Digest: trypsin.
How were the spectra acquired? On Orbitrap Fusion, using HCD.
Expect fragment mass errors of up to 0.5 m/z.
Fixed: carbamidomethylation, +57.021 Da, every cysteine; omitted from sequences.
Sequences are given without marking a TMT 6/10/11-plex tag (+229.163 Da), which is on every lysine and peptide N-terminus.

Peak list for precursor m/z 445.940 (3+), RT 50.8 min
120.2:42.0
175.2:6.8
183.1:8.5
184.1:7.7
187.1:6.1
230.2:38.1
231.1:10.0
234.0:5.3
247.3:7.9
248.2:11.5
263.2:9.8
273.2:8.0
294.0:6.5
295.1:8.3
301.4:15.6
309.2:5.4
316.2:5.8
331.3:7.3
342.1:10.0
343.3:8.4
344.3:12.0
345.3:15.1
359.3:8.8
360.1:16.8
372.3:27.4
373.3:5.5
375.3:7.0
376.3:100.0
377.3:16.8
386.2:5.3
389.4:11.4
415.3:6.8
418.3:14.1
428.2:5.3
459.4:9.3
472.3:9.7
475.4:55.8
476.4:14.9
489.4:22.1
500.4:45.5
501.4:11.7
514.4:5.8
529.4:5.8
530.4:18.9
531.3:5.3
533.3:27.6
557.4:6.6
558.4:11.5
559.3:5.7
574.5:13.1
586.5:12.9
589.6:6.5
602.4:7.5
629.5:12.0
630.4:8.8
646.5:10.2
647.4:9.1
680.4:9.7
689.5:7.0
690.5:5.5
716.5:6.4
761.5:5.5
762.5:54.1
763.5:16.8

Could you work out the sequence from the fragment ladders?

Precursor: m/z 445.940; charge: 3+; neutral mass: 1334.798 Da.

With water plus a proton (19.018) as the starting point, the y ladder from the C-terminus reads:
y1 376.3: +357.3 = K(+229.16)
y2 475.4: +99.1 = V
y3 574.5: +99.1 = V
y4 689.5: +115.0 = D
From the last y ion to the whole peptide (MH+): 646.3 = a gap that this step does not resolve

Series: b; read from: N-terminus; start: a proton (1.007):
b1 301.4: +300.4 = A with the terminal +229.16
b2 372.3: +70.9 = A
b3 500.4: +128.1 = Q
b5 762.5: +262.1 = a gap, perhaps D + F, or D + M(+15.99), or M + M, or V + Y
Remainder from the last b ion to MH+ minus water: 555.3 = a gap that this step does not resolve

Between the cleavages of b 500.4 and y 689.5, by the precursor mass: 146.9 = F

The peptide matched here is AAQFDVVK; its mass is calculated as 1334.796 Da.

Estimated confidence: 0.99
Fragment ions: 120.2 [immonium F], 273.2 [a1], 301.4 [b1], 344.3 [a2], 345.3 [y4 2+], 359.3 [y1-NH3], 372.3 [b2], 373.3 [b2 isotope], 376.3 [y1], 377.3 [y1 isotope], 472.3 [a3], 475.4 [y2], 476.4 [y2 isotope], 500.4 [b3], 501.4 [b3 isotope], 557.4 [y3-NH3], 574.5 [y3], 629.5 [b4-H2O], 689.5 [y4], 762.5 [b5], 763.5 [b5 isotope]